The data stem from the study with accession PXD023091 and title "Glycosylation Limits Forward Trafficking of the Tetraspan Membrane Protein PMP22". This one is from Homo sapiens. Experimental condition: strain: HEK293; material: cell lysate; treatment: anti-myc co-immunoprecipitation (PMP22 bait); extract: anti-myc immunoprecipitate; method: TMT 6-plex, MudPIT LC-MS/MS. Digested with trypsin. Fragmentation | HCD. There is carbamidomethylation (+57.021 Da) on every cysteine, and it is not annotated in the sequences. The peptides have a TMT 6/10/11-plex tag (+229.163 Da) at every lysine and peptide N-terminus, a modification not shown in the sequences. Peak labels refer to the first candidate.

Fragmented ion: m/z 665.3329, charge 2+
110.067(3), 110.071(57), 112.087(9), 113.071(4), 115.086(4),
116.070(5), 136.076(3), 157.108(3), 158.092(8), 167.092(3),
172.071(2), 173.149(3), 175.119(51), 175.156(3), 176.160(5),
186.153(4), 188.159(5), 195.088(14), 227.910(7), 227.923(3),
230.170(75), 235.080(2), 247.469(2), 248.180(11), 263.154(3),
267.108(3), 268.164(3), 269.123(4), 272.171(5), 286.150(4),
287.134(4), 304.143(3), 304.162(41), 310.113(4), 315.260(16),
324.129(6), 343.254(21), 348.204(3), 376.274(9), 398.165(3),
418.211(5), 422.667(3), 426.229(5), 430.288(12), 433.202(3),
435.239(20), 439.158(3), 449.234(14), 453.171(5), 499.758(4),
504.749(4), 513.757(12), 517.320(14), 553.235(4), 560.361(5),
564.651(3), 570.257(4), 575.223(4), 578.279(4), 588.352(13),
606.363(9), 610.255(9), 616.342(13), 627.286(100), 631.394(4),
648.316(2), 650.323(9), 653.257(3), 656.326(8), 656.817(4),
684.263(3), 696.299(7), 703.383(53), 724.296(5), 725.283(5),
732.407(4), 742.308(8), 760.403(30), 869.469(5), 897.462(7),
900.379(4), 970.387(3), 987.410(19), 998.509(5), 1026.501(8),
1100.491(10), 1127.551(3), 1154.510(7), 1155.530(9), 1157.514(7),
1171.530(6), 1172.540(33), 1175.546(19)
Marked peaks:
175.12	y1+
304.16	y2+
433.20	y3+
570.26	y4+
627.29	y5+
742.31	y6+
900.38	y8+
987.41	y9+
343.25	b1+
430.29	b2+
517.32	b3+
588.35	b4+
703.38	b5+
760.40	b6+
897.46	b7+
449.23	b7++
1026.50	b8+
513.76	b8++
578.28	b9++
157.11	y1-H2O+
158.09	y1-NH3+
286.15	y2-H2O+
287.13	y2-NH3+
553.24	y4-NH3+
610.26	y5-NH3+
724.30	y6-H2O+
725.28	y6-NH3+
970.39	y9-NH3+
504.75	b8-H2O++
315.26	a1+
560.36	a4+
732.41	a6+
869.47	a7+
998.51	a8+
656.33	prec-H2O++
656.82	prec-NH3++
167.09	internal GH-CO
195.09	internal GH
267.11	internal HE
310.11	internal N[Deamidated]GH
324.13	internal GHE
439.16	internal N[Deamidated]GHE
453.17	internal GHEE
110.07	immonium H
112.09	immonium R-NH3
230.17	tag ion
Hits:
1) LSSAN[Deamidated]GHEER [confident]
Theoretical neutral mass: 1328.6523 Da | Error: -0.8 ppm | Explained intensity: 71% | Bonds covered: 9 of 9 | From protein: RNA-binding protein 39 (RBM39, Q14498) | Residues: 22-31 | Protein's organism: Homo sapiens | Residues the ladder does not order: none